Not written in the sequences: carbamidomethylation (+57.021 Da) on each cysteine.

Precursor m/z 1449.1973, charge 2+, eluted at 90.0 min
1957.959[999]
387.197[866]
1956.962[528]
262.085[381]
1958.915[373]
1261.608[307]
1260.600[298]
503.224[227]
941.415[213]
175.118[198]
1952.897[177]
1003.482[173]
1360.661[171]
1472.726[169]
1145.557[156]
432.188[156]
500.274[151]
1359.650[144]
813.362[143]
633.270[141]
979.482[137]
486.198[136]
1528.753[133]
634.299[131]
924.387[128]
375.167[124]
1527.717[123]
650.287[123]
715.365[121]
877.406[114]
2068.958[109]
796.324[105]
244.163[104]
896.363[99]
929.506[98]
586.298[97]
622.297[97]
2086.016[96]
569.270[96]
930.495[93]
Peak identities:
175.118 → y1
387.197 → y3
500.274 → y4
715.365 → y6
929.506 → y8
1145.557 → y10
1260.600 → y11
1359.650 → y12
1956.962 → y17
262.085 → b2
375.167 → b3
432.188 → b4
503.224 → b5
650.287 → b6
813.362 → b7
941.415 → b8
486.198 → b5-NH3
586.298 → b6-CH4SO
633.270 → b6-NH3
796.324 → b7-NH3
924.387 → b8-NH3
622.297 → a6
1261.608 → y11 iso1
1360.661 → y12 iso1
1957.959 → y17 iso1
Proposed peptides:
1) NM(ox)IGAFYQPQCVLVDTDTLNTLPDR (near certain)
Mods: oxidation on M2
Formula: C125H197N33O42S2
Monoisotopic mass: 2896.3735 Da
Precursor mass error: +2.2 ppm
Explained intensity: 74%
Backbone bonds with an ion: 15 of 24
From protein: 3-dehydroquinate synthase (AXG93_4324s1570, A0A176W020)
Protein positions: 257-281
Observed mass: 2896.380 Da
Residues the ladder does not order: N1-M2, P9-L13, T16-D17, T18-L19, N20-T21, P23-D24

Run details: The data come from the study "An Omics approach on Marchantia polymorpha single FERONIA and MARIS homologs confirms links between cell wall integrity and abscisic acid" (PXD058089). Source species: Marchantia polymorpha. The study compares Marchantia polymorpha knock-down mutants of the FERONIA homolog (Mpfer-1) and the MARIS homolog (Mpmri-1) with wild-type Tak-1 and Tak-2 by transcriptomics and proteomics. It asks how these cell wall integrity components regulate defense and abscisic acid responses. The sample: run type: fraction series; material: thallus with rhizoids; pooled conditions: Tak-1, Tak-2, Mpfer-1, Mpmri-1; extract: strong cation exchange fractionation; fraction: SCX fraction 5. The peptides result from digestion with trypsin. Tandem mass spectra were obtained on Q Exactive Plus by means of HCD fragmentation.